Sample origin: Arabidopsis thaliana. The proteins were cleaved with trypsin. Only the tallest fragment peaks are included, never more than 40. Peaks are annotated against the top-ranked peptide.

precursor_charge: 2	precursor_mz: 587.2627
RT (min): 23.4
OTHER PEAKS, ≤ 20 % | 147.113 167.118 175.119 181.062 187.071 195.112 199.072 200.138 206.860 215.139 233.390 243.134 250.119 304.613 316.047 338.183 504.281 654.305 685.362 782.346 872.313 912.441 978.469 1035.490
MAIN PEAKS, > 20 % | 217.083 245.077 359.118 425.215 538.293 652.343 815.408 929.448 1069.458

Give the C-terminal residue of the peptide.
Arginine, i.e. R.

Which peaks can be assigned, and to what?
175.12: y1
338.18: y2
425.22: y3
538.29: y4
652.34: y5
815.41: y6
929.45: y7
245.08: b2
359.12: b3
217.08: a2

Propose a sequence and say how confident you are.
DENYNISYR (prob. 0.99)